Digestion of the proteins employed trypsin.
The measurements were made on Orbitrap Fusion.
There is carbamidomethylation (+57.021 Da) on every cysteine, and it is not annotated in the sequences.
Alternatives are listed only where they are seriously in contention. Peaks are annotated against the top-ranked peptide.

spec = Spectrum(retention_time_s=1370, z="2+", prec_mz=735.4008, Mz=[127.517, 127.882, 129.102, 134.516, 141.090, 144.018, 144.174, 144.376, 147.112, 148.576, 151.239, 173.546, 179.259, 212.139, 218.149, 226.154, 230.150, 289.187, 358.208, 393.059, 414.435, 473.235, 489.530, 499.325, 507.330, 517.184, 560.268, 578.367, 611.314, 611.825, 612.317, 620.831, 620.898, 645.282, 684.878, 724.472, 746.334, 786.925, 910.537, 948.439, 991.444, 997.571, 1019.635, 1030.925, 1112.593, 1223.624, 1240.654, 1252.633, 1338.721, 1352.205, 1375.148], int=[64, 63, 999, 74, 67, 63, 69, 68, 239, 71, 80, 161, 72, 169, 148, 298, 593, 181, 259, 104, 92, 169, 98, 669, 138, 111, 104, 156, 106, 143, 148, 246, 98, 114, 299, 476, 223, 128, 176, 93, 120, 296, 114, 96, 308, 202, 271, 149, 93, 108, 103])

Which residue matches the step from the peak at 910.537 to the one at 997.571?
Gap 87.034: serine (S), residue mass 87.032.

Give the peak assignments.
y_1 +K 147.112, y_2 +A 218.149, y_3 +A 289.187, y_5 +PL 499.325, y_7 +PK 724.472, y_9 +GE 910.537, y_10 +S 997.571, y_11 +D 1112.593, y_12 +Q 1240.654, y_12++ 620.831, y_13++ +K 684.878, b_2 +TK 230.150, b_3 +Q 358.208, b_4 +D 473.235, b_5 +S 560.268, b_7 +GE 746.334, y_1-H2O 129.102, y_12-NH3 1223.624, y_12-H2O++ 611.825, y_12-NH3++ 612.317, b_2-H2O 212.139, internal PK 226.154, internal PKPLA 507.330, internal PKPLAA 578.367

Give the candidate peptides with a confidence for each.
TKQDSGEPKPLAAK (confidence 99%)